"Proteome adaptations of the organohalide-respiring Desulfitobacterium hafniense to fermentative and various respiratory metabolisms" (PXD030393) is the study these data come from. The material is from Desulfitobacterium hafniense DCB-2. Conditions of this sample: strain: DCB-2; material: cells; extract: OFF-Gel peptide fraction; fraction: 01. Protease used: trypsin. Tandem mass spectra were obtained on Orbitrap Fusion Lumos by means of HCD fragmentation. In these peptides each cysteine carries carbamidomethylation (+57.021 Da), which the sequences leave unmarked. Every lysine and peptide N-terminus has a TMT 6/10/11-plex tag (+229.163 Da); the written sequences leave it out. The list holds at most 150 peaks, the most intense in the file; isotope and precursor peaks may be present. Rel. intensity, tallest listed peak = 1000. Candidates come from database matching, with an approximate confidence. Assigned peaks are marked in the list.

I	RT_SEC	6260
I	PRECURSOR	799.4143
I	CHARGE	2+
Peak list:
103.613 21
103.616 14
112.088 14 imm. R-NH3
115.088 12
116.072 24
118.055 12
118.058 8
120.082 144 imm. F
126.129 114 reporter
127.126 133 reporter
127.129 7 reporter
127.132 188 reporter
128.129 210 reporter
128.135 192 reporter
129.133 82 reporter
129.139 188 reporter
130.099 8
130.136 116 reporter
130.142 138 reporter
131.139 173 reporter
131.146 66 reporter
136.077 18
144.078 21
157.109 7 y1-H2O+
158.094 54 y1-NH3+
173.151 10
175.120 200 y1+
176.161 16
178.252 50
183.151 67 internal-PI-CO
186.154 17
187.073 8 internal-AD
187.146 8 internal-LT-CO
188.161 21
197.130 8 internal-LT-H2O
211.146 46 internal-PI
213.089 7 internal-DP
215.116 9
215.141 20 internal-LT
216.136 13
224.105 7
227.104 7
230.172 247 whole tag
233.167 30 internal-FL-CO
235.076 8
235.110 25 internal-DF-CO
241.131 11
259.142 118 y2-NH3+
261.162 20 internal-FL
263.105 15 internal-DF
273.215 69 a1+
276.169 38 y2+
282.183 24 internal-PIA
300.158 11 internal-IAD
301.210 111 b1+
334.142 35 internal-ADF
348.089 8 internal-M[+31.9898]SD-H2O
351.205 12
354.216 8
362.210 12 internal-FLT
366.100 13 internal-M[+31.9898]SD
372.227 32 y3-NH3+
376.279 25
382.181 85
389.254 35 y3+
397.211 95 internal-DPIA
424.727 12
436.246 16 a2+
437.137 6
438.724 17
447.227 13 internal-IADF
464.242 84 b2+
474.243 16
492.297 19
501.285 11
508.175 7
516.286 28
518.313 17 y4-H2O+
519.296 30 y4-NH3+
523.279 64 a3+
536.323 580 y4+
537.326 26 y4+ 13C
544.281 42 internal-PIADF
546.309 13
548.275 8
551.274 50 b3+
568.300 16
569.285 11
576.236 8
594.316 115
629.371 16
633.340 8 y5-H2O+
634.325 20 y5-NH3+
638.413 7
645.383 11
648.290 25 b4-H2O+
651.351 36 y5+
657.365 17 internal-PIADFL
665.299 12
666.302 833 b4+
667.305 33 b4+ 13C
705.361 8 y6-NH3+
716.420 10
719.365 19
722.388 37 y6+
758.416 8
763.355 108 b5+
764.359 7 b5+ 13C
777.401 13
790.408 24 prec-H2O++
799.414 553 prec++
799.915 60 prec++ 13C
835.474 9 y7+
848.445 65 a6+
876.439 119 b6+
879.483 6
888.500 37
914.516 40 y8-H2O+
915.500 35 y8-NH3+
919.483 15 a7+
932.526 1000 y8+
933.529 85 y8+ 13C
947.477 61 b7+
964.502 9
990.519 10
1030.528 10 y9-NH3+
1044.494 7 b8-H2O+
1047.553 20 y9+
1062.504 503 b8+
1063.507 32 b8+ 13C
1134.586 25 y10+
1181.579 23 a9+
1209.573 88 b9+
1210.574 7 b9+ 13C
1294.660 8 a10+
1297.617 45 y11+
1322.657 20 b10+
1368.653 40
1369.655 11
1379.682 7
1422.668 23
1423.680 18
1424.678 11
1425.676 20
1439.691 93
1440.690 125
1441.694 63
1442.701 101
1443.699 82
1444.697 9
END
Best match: AM[+31.9898]SDPIADFLTR
Posterior probability: 90%
Modifications: dioxidation on M2; Precursor mass error: +7.5 ppm; Share of listed intensity explained: 84%; Species: Desulfitobacterium hafniense; Measured neutral mass: 1596.814 Da; Order not fixed by the main ion series: none